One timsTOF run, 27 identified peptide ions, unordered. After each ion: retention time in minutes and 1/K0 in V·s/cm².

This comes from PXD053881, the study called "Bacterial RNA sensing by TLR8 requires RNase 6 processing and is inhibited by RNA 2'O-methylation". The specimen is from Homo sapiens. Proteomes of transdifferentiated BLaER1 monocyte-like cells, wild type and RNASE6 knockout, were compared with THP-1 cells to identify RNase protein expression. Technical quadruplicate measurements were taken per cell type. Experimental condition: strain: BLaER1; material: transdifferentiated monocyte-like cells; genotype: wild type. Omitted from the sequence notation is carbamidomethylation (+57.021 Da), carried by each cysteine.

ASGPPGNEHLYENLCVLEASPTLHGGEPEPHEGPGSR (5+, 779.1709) RT 63.8 min; 1/K0 = 0.963
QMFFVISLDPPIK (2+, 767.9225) RT 88.5 min; 1/K0 = 1.024
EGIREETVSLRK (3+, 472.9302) RT 15.0 min; 1/K0 = 0.765
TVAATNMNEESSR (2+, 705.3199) RT 10.3 min; 1/K0 = 0.942
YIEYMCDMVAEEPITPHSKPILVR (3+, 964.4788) RT 71.0 min; 1/K0 = 1.019
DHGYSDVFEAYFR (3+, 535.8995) RT 75.1 min; 1/K0 = 0.807
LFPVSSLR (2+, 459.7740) RT 34.0 min; 1/K0 = 0.812
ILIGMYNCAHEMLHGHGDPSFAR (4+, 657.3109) RT 63.5 min; 1/K0 = 0.923
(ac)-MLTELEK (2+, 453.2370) RT 62.7 min; 1/K0 = 0.845
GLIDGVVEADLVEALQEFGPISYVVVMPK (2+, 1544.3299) RT 95.4 min; 1/K0 = 1.463
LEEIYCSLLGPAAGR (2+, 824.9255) RT 73.4 min; 1/K0 = 1.050
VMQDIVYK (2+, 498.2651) RT 38.6 min; 1/K0 = 0.831
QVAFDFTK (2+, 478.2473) RT 43.9 min; 1/K0 = 0.813
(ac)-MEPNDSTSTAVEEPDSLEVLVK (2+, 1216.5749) RT 83.8 min; 1/K0 = 1.253
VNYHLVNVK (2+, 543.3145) RT 23.5 min; 1/K0 = 0.860
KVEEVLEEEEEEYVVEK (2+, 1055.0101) RT 58.4 min; 1/K0 = 1.167
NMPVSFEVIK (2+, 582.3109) RT 63.6 min; 1/K0 = 0.875
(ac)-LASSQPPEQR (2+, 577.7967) RT 29.8 min; 1/K0 = 0.903
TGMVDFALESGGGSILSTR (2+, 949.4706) RT 80.1 min; 1/K0 = 1.132
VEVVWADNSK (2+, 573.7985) RT 35.2 min; 1/K0 = 0.879
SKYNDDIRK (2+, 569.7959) RT 2.9 min; 1/K0 = 0.856
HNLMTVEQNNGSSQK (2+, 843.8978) RT 11.0 min; 1/K0 = 1.040
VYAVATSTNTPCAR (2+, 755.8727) RT 23.4 min; 1/K0 = 1.017
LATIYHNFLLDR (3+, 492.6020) RT 65.4 min; 1/K0 = 0.783
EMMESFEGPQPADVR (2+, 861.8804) RT 52.2 min; 1/K0 = 1.027
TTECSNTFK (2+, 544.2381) RT 7.4 min; 1/K0 = 0.863
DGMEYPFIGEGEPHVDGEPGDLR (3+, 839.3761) RT 73.3 min; 1/K0 = 0.926